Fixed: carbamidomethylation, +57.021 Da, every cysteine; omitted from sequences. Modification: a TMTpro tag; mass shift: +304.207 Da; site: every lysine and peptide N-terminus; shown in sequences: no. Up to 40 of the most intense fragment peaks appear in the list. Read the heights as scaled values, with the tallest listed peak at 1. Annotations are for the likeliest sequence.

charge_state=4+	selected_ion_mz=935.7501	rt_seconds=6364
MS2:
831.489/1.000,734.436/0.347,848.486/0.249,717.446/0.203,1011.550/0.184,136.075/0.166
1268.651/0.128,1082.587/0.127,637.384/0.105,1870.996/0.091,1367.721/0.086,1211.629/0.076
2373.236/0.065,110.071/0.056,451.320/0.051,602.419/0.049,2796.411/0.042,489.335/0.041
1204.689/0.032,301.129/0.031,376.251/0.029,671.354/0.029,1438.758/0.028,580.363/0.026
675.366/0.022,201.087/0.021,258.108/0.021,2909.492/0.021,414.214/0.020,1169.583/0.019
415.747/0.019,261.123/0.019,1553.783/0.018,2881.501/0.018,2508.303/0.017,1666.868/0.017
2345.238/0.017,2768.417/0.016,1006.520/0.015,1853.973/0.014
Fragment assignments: 451.320: y1; 580.363: y2; 637.384: y3; 734.436: y4; 831.489: y5; 1204.689: y8; 376.251: b1; 489.335: b2; 602.419: b3; 717.446: b4; 848.486: b5; 1011.550: b6; 1082.587: b7; 1211.629: b8; 1268.651: b9; 1367.721: b10; 1438.758: b11; 1553.783: b12; 1666.868: b13; 2373.236: b19; 2796.411: b22; 2909.492: b23; 2345.238: a19; 2768.417: a22; 2881.501: a23; 201.087: AE internal; 258.108: AEG internal; 261.123: YP internal; 301.129: HY internal; 414.214: LHY internal; 110.071: H immonium; 136.075: Y immonium
ID: ALIDMYAEGVADLDEIVLHYPYIPPGEK
Reliability: confident, 99%
Mods: only the fixed ones
Calculated mass: 3738.9716 Da
Matched intensity: 94%
Bonds covered: 21 of 27
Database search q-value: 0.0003
Protein: Glutathione S-transferase alpha-3 (Gsta3, P04904)
Measured neutral mass: 3738.971 Da
Order taken from the database: D14-H19, P21-Y22

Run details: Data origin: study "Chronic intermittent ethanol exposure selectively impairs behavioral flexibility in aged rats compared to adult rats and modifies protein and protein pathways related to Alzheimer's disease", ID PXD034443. Sample organism: Rattus norvegicus. Experimental condition: material: hippocampus; time: aged (70 weeks old at start); tmt mix: ethanol gavage and water gavage rats; fraction: 2. The protein sample was treated with trypsin for digestion. Data were collected on Q Exactive HF.